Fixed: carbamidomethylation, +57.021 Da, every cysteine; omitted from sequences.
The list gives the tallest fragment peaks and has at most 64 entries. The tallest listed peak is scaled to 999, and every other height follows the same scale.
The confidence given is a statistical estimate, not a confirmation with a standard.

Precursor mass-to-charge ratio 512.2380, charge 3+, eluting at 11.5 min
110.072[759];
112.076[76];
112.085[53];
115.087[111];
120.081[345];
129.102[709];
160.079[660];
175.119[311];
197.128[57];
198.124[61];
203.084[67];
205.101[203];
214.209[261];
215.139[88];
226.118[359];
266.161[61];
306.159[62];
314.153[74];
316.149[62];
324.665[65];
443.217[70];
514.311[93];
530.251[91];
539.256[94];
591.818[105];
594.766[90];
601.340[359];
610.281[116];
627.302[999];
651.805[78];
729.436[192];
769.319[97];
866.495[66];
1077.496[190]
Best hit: MTPQAQNHPSHMR - confident
Formula: C62H99N23O19S2
Cleavages seen: 7 of 12
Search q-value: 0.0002
From protein: Wiskott-Aldrich syndrome protein family member (DPMN_050697, A0A9D4HNB3)
Protein positions: 304-316
Organism: Dreissena polymorpha
Ions assigned:
Imm-H 110.072
Imm-R-NH3 112.085
y1+ 175.119
PQ-CO internal 198.124
a2+ 205.101
PQ internal 226.118
y2+ 306.159
y5++ 314.153
y3+ 443.217
y4+ 530.251
y9++ 539.256
y10-NH3++ 594.766
y5-NH3+ 610.281
y5+ 627.302
y11++ 651.805
y9+ 1077.496

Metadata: Origin (species): Dreissena polymorpha. Hemolymph centrifuged into hemocytes (Tri-reagent extraction) and plasma (acetone precipitation); short SDS-PAGE migration, single band, trypsin digestion; nanoLC C18 90 min gradient, Q Exactive HF data-dependent Top20, spectral counting. The digest was prepared with trypsin. Tandem mass spectra were obtained on Q Exactive HF.